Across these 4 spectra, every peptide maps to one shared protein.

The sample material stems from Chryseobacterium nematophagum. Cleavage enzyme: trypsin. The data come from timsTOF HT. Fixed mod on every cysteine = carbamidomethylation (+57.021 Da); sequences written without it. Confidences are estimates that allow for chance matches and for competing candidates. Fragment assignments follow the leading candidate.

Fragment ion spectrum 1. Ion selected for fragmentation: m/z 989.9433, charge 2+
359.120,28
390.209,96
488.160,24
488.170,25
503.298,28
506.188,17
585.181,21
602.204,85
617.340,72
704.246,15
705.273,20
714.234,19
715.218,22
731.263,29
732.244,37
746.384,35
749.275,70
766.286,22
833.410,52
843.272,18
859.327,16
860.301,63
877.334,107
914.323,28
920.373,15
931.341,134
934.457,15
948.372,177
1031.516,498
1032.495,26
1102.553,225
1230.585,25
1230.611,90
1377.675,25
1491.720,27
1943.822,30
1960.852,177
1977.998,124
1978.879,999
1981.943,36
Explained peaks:
y3 +QSR	390.209
y4 +I	503.298
y5 +N	617.340
y6 +E	746.384
y7 +S	833.410
y8 +T	934.457
y9 +P	1031.516
y10 +A	1102.553
y11 +Q	1230.611
y12 +F	1377.675
y13 +N	1491.720
b3 +NED	359.120
b4 +E	488.160
b5 +N	602.204
b6 +F	749.275
b7 +Q	877.334
b8 +A	948.372
b5-17	585.181
b6-18	731.263
b6-17	732.244
b7-18	859.327
b7-17	860.301
b8-17	931.341
a8	920.373
p	1978.879
internal DENF	506.188
Sequences that fit:
1. NEDENFQAPTSENIQSR | 99%

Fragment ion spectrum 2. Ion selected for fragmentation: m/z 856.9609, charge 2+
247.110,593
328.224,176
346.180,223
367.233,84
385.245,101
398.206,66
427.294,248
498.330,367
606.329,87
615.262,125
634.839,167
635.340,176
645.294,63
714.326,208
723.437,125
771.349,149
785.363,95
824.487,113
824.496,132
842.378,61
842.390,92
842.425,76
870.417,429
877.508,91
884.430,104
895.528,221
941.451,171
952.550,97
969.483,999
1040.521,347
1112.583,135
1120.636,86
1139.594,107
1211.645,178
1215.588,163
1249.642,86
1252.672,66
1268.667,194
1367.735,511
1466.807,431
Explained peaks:
y2 +PM	247.110
y3 +V	346.180
y12	1215.588
b3 +TLI	328.224
b4 +V	427.294
b5 +A	498.330
b7 +PQ	723.437
b8 +T	824.487
b9 +A	895.528
b10 +G	952.550
b11 +C	1112.583
b12 +V	1211.645
b13 +G	1268.667
b14 +V	1367.735
b15 +V	1466.807
b9-18	877.508
internal APQT	398.206
Sequences that fit:
1. TLIVAPQTAGCVGVVPM | 99%

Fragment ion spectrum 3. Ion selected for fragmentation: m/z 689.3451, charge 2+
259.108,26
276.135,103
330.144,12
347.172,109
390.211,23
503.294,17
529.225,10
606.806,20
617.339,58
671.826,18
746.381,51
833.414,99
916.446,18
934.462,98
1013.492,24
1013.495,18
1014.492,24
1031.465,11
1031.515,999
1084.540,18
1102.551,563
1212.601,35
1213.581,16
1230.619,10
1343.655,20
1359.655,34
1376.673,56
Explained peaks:
y3 +QSR	390.211
y4 +I	503.294
y5 +N	617.339
y6 +E	746.381
y7 +S	833.414
y8 +T	934.462
y9 +P	1031.515
y10 +A	1102.551
y11 +Q	1230.619
b2 +FQ	276.135
b3 +A	347.172
y8-18	916.446
y9-18	1013.495
y9-17	1014.492
y10-18	1084.540
y11-18	1212.601
y11-17	1213.581
y11-18^2+	606.806
b2-17	259.108
b3-17	330.144
internal PTSEN	529.225
Sequences that fit:
1. FQAPTSENIQSR | 99%

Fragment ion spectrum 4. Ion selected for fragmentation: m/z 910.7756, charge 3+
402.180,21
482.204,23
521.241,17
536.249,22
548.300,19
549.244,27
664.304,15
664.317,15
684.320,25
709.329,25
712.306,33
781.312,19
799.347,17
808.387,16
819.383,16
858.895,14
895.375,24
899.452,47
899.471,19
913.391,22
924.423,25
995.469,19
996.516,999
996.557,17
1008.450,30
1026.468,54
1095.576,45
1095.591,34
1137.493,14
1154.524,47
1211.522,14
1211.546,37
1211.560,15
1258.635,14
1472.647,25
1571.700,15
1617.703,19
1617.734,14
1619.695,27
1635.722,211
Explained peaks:
y7	899.471
y8 +P	996.516
y9 +V	1095.591
y9^2+	548.300
y10 +Y	1258.635
b3 +WTN	402.180
b4 +F	549.244
b5 +Y	712.306
b6 +S	799.347
b7 +N	913.391
b8 +I	1026.468
b9 +Q	1154.524
b10 +G	1211.546
b12 +FN	1472.647
b13 +Y	1635.722
b7-18	895.375
b8-18	1008.450
b9-17	1137.493
b13-18	1617.703
internal GFNY	482.204
Sequences that fit:
1. WTNFYSNIQGFNYVPGYEYVLR | 98%

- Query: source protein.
  DUF4377 domain-containing protein (D1632_09285, A0A3M7LDV6).

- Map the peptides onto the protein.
  NEDENFQAPTSENIQSR (11-27), FQAPTSENIQSR (16-27), TLIVAPQTAGCVGVVPM (41-57), WTNFYSNIQGFNYVPGYEYVLR (70-91).

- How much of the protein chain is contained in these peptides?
  Out of 120 residues, 56; that is 47%.